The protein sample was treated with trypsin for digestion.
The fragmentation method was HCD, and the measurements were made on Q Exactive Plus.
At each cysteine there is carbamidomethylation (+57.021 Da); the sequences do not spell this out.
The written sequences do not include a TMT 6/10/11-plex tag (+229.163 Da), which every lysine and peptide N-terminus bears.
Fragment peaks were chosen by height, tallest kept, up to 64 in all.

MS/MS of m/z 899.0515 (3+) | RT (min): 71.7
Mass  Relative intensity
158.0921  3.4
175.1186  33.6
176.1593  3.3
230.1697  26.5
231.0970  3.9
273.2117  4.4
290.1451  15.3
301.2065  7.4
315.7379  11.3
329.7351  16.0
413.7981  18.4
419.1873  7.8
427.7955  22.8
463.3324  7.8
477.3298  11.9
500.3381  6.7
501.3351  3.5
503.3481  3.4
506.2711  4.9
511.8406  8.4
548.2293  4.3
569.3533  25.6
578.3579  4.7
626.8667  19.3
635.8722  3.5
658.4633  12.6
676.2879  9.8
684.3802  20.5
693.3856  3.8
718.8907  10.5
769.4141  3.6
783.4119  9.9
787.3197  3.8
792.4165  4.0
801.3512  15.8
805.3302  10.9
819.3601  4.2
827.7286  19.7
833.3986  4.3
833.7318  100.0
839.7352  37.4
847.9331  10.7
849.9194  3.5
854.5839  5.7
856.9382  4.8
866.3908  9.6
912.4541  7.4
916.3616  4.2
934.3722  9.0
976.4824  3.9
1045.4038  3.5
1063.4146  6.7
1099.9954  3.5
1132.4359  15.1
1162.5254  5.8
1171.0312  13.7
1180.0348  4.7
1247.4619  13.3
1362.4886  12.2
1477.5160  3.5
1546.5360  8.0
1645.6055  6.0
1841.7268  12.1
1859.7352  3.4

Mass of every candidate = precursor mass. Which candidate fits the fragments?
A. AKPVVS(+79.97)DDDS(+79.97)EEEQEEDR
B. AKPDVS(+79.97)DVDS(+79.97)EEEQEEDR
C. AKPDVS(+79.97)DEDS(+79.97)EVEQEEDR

A - AKPVVS(+79.97)DDDS(+79.97)EEEQEEDR.

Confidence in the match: 99%
Explained peaks: 175.1186: y1 | 290.1451: y2 | 419.1873: y3 | 548.2293: y4 | 676.2879: y5 | 805.3302: y6 | 934.3722: y7 | 1063.4146: y8 | 301.2065: b1 | 658.4633: b2 | 329.7351: b2(2+) | 854.5839: b4 | 427.7955: b4(2+) | 477.3298: b5(2+) | 158.0921: y1-NH3 | 787.3197: y6-H2O | 916.3616: y7-H2O | 1045.4038: y8-H2O | 1132.4359: y9-H3PO4 | 1247.4619: y10-H3PO4 | 1362.4886: y11-H3PO4 | 1477.5160: y12-H3PO4 | 511.8406: b6-H3PO4(2+) | 569.3533: b7-H3PO4(2+) | 626.8667: b8-H3PO4(2+) | 684.3802: b9-H3PO4(2+) | 273.2117: a1 | 866.3908: p-H3PO4(3+) | 230.1697: tag ion